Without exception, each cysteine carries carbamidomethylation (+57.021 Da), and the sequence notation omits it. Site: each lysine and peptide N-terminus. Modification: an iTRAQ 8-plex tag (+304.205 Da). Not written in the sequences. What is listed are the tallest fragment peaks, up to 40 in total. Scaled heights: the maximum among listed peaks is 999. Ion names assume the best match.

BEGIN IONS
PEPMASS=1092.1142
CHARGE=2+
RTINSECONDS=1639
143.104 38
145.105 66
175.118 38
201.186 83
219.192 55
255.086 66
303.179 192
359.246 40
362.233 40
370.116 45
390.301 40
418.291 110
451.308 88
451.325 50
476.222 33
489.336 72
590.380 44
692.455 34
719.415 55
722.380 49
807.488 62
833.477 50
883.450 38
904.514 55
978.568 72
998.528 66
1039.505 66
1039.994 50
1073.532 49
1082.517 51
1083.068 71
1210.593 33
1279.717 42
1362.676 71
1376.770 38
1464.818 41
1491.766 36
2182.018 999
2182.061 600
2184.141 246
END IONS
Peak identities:
390.301	a1
418.291	b1
451.325	y1
489.336	b2
590.380	b3
692.455	y3
719.415	b4
807.488	y4
833.477	b5
883.450	y13^2+
904.514	b6
1279.717	y8
1491.766	b11
Peptide call: LATENATEEIDQLK (confident, 99%)
Modifications: only the fixed ones
Intensity explained: 17%
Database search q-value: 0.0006
Protein: Structural maintenance of chromosomes protein (Ahy_B02g058606, A0A445AEY8)
Position in protein: 877-890
Species: Arachis hypogaea
Order not fixed by the main ion series: T7-I10, Q12-L13

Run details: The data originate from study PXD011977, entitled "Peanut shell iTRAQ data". The origin of the sample is Arachis hypogaea. Conditions of this sample: run type: fraction series; material: shell; extract: high-pH reversed-phase peptide fraction; itraq channels: mixed treatment conditions. Digestion of the proteins employed trypsin. These spectra were measured on TripleTOF 5600.